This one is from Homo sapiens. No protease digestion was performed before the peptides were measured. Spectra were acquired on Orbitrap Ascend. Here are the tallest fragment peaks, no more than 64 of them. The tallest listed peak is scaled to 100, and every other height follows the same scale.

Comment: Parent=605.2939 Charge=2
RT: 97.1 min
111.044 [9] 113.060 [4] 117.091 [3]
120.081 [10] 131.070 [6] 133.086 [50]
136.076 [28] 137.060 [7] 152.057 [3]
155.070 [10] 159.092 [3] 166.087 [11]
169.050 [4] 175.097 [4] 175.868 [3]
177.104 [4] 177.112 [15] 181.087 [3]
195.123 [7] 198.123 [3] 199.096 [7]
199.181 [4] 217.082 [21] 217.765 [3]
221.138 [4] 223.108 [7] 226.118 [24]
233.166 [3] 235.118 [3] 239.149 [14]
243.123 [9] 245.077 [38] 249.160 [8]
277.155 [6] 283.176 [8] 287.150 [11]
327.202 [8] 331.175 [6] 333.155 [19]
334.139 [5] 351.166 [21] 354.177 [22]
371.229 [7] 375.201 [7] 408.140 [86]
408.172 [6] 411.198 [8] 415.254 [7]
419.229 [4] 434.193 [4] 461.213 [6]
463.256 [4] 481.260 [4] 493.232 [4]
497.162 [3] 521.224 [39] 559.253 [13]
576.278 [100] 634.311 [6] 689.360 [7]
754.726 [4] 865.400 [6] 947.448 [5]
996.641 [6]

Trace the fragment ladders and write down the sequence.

Given a precursor m/z of 605.2939 and a charge of 2+, the neutral mass equals 1208.573 Da.

Series: y; read from: C-terminus; start: water plus a proton (19.018):
y1 166.087: +147.069 = F
y2 223.108: +57.021 = G
y3 351.166: +128.058 = Q
y5 576.278: +225.112 = possibly P + Q
y6 689.360: +113.082 = L/I
Spacing between the final y ion and MH+: 520.22 = a gap of unknown composition

From a start of one proton (1.007), the b ions read from the N-terminal end:
b2 245.077: +244.070 = possibly D + E, or M(+15.99) + P
b3 408.140: +163.063 = Y
b4 521.224: +113.084 = L/I
b5 634.311: +113.087 = L/I

So far the sequence reads [244.070]YLL[225.112]QGF, with masses in place of the unread parts. I and L are not distinguished.

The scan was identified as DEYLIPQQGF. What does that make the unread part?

244.070 = DE (calculated 244.070)
225.112 = PQ (calculated 225.111)
Its calculated mass is 1208.571 Da, and the precursor gives 1208.573.

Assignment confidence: 0.99
Ions assigned: imm F at 120.081, imm Y at 136.076, y1 at 166.087, internal-PQ-28 at 198.123, a2 at 217.082, y2 at 223.108, internal-PQ at 226.118, b2 at 245.077, internal-YL-28 at 249.160, internal-YL at 277.155, y3-18 at 333.155, y3-17 at 334.139, y3 at 351.166, internal-PQQ at 354.177, b3 at 408.140, internal-PQQG at 411.198, y4-18 at 461.213, a4 at 493.232, b4 at 521.224, y5-17 at 559.253, y5 at 576.278, b5 at 634.311, y6 at 689.360